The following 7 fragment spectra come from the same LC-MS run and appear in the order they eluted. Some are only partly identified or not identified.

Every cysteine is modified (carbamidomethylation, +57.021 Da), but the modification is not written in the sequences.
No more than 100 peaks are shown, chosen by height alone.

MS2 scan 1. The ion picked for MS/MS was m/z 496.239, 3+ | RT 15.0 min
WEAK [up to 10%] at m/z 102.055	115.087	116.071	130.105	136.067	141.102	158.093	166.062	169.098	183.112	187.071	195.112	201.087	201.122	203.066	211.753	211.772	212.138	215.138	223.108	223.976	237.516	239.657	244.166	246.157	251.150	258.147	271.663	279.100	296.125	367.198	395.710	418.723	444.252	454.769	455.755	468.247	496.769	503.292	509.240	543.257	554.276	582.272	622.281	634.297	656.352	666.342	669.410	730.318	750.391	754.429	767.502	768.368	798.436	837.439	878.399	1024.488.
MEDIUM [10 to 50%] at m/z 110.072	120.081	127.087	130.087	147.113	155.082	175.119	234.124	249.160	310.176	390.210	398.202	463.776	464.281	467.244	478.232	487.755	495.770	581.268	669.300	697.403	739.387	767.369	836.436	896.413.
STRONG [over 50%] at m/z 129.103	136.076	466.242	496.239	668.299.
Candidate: KGEM(ox)KEVSDGYAR as its M+1 isotope
Probability correct: 99%
Alternative assignments: -
Formula: C61H100N18O23S
Calculated mass: 1484.6929 Da
Assigned peaks:
- 102.055: immonium E
- 136.076: immonium Y
- 158.093: y1-NH3
- 169.098: b2-NH3
- 175.119: y1
- 246.157: y2
- 398.202: b4-CH4SO
- 466.242: y4
- 467.244: y4 iso1
- 468.247: y4 iso2
- 581.268: y5
- 582.272: y5 iso1
- 668.299: y6
- 669.300: y6 iso1
- 767.369: y7
- 768.368: y7 iso1
- 878.399: y8-H2O
- 896.413: y8

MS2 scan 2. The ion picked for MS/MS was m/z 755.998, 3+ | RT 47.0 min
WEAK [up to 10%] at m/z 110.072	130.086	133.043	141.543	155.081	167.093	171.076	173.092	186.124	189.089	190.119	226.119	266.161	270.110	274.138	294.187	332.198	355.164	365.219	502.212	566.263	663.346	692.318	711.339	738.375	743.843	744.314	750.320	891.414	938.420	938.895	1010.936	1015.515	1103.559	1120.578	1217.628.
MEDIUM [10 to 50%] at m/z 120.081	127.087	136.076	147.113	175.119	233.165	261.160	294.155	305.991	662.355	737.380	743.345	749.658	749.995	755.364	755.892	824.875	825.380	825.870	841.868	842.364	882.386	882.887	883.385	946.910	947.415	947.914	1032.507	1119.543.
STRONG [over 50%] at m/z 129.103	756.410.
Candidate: GPN(deam)TNVCTACASGTHSIGDAFK
Probability correct: 75%
Alternative assignments: GPNTN(deam)VCTACASGTHSIGDAFK (15%)
Assigned peaks (first sequence):
- 110.072: immonium H
- 120.081: immonium F
- 127.087: a2
- 129.103: y1-H2O
- 130.086: y1-NH3
- 133.043: immonium C(cam)
- 147.113: y1
- 155.081: b2
- 270.110: b3
- 294.187: y2
- 365.219: y3
- 566.263: b6-H2O
- 711.339: y14++
- 737.380: y7
- 744.314: b7
- 750.320: precursor-NH3+++
- 841.868: y16++
- 842.364: y16++ iso1
- 882.386: y17-H2O++
- 882.887: y17-NH3++
- 883.385: y17-NH3++ iso1
- 891.414: y17++
- 1032.507: y10
- 1119.543: y11

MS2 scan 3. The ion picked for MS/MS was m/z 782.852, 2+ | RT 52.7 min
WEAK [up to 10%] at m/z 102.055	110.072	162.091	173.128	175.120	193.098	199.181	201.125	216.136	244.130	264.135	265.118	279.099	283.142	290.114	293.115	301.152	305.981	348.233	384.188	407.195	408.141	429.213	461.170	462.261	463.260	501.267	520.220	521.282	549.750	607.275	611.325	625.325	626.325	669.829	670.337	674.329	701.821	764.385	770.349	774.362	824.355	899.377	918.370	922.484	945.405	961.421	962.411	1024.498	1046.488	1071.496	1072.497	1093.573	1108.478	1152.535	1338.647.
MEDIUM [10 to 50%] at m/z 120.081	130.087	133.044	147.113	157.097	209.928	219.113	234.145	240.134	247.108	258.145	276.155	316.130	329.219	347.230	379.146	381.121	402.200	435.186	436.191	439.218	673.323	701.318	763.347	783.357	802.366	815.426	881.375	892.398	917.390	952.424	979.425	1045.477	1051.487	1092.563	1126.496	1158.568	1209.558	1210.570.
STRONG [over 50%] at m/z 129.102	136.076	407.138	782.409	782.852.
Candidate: (+26)-YGCLKDESFYEK
Probability correct: 85%
Alternative assignments: anything else (15%)
Calculated mass: 1563.6915 Da
Assigned peaks:
- 102.055: immonium E
- 120.081: immonium F
- 129.102: y1-H2O
- 130.087: y1-NH3
- 133.044: immonium C(cam)
- 136.076: immonium Y
- 147.113: y1
- 162.091: a1
- 216.136: internal-KD-CO
- 219.113: a2
- 244.130: internal-KD
- 247.108: b2
- 258.145: y2-H2O
- 265.118: internal-YE-CO
- 276.155: y2
- 293.115: internal-YE
- 379.146: a3
- 407.138: b3
- 408.141: b3 iso1
- 439.218: y3
- 520.220: b4
- 673.323: y5
- 674.329: y5 iso1
- 763.347: b6
- 782.852: precursor++
- 783.357: precursor++ iso1
- 802.366: y6
- 892.398: b7
- 899.377: y7-H2O
- 917.390: y7
- 961.421: b8-H2O
- 979.425: b8
- 1045.477: y8
- 1046.488: y8 iso1
- 1108.478: b9-H2O
- 1126.496: b9
- 1158.568: y9

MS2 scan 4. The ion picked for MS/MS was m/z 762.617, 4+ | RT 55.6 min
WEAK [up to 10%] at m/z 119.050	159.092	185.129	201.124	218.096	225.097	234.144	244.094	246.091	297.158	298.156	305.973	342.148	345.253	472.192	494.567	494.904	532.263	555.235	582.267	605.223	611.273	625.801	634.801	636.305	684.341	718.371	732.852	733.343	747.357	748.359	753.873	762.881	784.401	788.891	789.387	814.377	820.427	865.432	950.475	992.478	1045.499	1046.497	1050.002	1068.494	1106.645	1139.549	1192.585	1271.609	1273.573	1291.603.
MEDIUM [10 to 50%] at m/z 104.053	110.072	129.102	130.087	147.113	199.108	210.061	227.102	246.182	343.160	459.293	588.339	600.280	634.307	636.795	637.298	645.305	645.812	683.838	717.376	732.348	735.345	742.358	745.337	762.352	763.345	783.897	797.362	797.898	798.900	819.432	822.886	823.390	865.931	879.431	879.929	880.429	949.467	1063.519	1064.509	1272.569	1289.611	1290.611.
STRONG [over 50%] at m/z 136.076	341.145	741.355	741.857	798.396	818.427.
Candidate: KWSEEHKDVQVDIYPENMTEENVVK as its M+1 isotope
Probability correct: 99%
Alternative assignments: -
Formula: C133H204N34O46S
Calculated mass: 3045.4390 Da
Assigned peaks:
- 104.053: immonium M
- 110.072: immonium H
- 129.102: y1-H2O
- 130.087: y1-NH3
- 136.076: immonium Y
- 147.113: y1
- 159.092: immonium W
- 199.108: internal-PE-CO
- 218.096: internal-NM-CO
- 227.102: internal-PE
- 244.094: internal-EN
- 246.091: internal-NM
- 246.182: y2
- 298.156: b2-NH3
- 341.145: internal-PEN
- 342.148: internal-PEN iso1
- 343.160: internal-DVQ
- 345.253: y3
- 459.293: y4
- 494.567: b12+++
- 494.904: b12+++ iso1
- 532.263: y9++
- 588.339: y5
- 625.801: b10-NH3++
- 634.307: b10++
- 636.305: y11-H2O++
- 636.795: y11-NH3++
- 637.298: y11-NH3++ iso1
- 645.305: y11++
- 645.812: y11++ iso1
- 683.838: b11++
- 684.341: b11++ iso1
- 717.376: y6
- 732.348: b12-H2O++
- 732.852: b12-H2O++ iso1
- 741.355: b12++
- 741.857: b12++ iso1
- 742.358: b12++ iso2
- 788.891: b13-H2O++
- 789.387: b13-H2O++ iso1
- 797.362: b6
- 797.898: b13++
- 798.396: b13++ iso1
- 798.900: b13++ iso2
- 818.427: y7
- 819.432: y7 iso1
- 879.431: b14++
- 879.929: b14++ iso1
- 880.429: b14++ iso2
- 949.467: y8
- 950.475: y8 iso1
- 992.478: b16++
- 1045.499: y9-H2O
- 1046.497: y9-H2O iso1
- 1063.519: y9
- 1139.549: b9
- 1271.609: y11-H2O
- 1272.569: y11-NH3
- 1273.573: y11-NH3 iso1
- 1289.611: y11
- 1290.611: y11 iso1
- 1291.603: y11 iso2

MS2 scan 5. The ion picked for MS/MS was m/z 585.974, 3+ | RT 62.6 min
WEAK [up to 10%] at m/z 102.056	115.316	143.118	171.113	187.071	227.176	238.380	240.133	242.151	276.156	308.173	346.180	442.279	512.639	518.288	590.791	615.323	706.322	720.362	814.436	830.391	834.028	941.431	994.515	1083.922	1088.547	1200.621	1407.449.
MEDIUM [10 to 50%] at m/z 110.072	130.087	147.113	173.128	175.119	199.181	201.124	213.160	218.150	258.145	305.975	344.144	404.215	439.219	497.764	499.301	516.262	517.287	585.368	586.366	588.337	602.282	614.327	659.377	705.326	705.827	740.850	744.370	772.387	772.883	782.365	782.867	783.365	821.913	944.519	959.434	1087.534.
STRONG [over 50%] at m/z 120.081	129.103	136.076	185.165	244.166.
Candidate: IVN(deam)DILKEEVYYEK
Probability correct: 90%
Alternative assignments: -
Formula: C81H126N16O27
Calculated mass: 1754.8978 Da
Assigned peaks:
- 102.056: immonium E
- 129.103: y1-H2O
- 130.087: y1-NH3
- 136.076: immonium Y
- 147.113: y1
- 185.165: a2
- 213.160: b2
- 258.145: y2-H2O
- 276.156: y2
- 344.144: internal-N(deam)DI
- 439.219: y3
- 602.282: y4
- 772.387: y12++
- 772.883: y12++ iso1
- 821.913: y13++
- 830.391: y6
- 941.431: y7-H2O
- 959.434: y7
- 1087.534: y8
- 1200.621: y9

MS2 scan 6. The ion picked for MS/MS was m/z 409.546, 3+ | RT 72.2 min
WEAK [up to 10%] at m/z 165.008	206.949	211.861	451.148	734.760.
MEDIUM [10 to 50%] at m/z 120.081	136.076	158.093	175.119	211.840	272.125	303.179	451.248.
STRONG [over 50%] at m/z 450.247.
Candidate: VGDYDIIFAGR as its M+1 isotope
Probability correct: 85%
Alternative assignments: anything else (15%)
Formula: C56H84N14O17
Calculated mass: 1224.6139 Da
Assigned peaks:
- 120.081: immonium F
- 136.076: immonium Y
- 158.093: y1-NH3
- 175.119: y1
- 272.125: b3
- 303.179: y3
- 450.247: y4
- 451.148: internal-GDYD
- 451.248: y4 iso1

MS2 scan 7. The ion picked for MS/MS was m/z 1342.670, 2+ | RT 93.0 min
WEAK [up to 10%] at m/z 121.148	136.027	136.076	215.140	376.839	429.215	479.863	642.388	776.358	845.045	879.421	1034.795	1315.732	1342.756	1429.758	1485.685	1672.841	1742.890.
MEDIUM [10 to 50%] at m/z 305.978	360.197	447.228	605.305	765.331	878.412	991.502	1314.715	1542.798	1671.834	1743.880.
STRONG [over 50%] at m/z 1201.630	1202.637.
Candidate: ITYSIEYAAENNLPIIICSASGGAR as its M+1 isotope
Probability correct: 99%
Alternative assignments: -
Formula: C117H187N31O39S
Calculated mass: 2682.3323 Da
Assigned peaks:
- 136.076: immonium Y
- 215.140: b2
- 360.197: y4
- 429.215: y5-H2O
- 447.228: y5
- 605.305: y7
- 765.331: y8
- 878.412: y9
- 879.421: y9 iso1
- 991.502: y10
- 1201.630: y12
- 1202.637: y12 iso1
- 1314.715: y13
- 1542.798: y15
- 1671.834: y16
- 1672.841: y16 iso1
- 1742.890: y17
- 1743.880: y17 iso1

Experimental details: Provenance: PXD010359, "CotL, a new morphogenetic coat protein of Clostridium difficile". Biological source: Clostridioides difficile 630. Conditions of this sample: strain: 630; material: spores; extract: total spore proteins, urea 8 M. Protease used: trypsin. The spectra come from Q Exactive HF, and fragmentation was by HCD.